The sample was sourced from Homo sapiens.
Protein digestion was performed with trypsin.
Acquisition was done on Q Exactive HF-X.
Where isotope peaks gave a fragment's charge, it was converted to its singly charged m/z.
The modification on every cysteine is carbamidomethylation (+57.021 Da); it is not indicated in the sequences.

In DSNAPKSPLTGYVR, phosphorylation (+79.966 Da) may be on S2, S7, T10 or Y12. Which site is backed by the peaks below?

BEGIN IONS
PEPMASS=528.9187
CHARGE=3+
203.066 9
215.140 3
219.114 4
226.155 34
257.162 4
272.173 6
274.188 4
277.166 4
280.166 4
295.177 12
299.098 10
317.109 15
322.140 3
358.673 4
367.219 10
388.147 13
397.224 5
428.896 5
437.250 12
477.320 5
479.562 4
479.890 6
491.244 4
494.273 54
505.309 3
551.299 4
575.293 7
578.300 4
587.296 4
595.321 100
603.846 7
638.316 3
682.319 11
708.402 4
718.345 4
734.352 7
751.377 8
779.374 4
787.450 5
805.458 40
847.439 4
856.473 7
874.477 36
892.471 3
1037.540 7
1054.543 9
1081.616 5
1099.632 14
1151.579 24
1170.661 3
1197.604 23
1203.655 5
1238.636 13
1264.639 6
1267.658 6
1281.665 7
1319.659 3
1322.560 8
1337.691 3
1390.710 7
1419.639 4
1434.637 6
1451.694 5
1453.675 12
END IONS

Fits S7, not T10: y5 at 595.321, y6 at 708.402 and y7 at 805.458. S7 fits b3 at 317.109, b4 at 388.147 and y10 at 1197.604; the alternative, S2, fails to. Placement on S7 fits y4 at 494.273, y5 at 595.321 and y7 at 805.458; placement on Y12 does not. The site is S7: DSNAPKS[+79.9663]PLTGYVR.

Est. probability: 0.99
Peak identities: 274.188 = y2, 437.250 = y3, 494.273 = y4, 595.321 = y5, 708.402 = y6, 805.458 = y7, 1197.604 = y10, 203.066 = b2, 317.109 = b3, 388.147 = b4, 257.162 = y2-17, 578.300 = y5-17, 787.450 = y7-18, 874.477 = y8-98, 1099.632 = y10-98, 1170.661 = y11-98, 1451.694 = y13-18, 299.098 = b3-18, 682.319 = b7-98, 779.374 = b8-98, 215.140 = int(LT), 226.155 = int(PK), 322.140 = int(TGY)